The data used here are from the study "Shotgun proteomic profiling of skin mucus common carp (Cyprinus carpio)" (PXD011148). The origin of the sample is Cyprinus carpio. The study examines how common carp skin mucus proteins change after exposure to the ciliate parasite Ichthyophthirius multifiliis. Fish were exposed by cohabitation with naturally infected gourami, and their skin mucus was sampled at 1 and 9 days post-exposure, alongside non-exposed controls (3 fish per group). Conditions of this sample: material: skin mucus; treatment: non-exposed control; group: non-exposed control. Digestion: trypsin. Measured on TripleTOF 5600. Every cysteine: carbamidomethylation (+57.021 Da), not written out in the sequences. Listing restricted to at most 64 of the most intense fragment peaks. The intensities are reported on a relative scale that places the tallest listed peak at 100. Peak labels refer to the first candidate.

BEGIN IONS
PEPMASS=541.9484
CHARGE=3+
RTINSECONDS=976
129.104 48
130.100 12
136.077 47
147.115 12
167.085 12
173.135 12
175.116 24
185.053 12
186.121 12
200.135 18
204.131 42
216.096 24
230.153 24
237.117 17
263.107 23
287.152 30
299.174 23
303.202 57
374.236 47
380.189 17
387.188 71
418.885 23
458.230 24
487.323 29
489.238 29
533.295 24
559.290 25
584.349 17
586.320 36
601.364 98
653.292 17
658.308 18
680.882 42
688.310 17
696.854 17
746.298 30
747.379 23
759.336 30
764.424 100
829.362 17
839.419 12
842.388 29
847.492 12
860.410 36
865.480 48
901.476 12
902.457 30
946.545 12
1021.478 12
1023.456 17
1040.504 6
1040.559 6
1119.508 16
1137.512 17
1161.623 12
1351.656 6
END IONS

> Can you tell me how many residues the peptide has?
Number of residues: 16.

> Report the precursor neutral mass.
1622.823 Da. Working: subtract the proton mass 1.00728 from the m/z, then multiply by 3.

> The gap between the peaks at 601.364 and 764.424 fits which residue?
The difference is 163.060, which corresponds to tyrosine (Y), residue mass 163.063.

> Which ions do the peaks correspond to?
136.077 -> imm Y; 147.115 -> y1; 186.121 -> y2-H2O; 204.131 -> y2; 216.096 -> internal-SQ; 230.153 -> b2; 299.174 -> b3-H2O; 303.202 -> y3; 374.236 -> y4; 380.189 -> b8²⁺; 487.323 -> y5; 559.290 -> b6; 584.349 -> y6-NH3; 601.364 -> y6; 764.424 -> y7; 842.388 -> b9-H2O; 860.410 -> b9; 865.480 -> y8; 1023.456 -> b10; 1119.508 -> b11-H2O; 1137.512 -> b11

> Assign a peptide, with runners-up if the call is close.
TKSQGGEATYNIAVGK
Confidence: confident

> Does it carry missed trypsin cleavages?
1, on the C-terminal side of K2.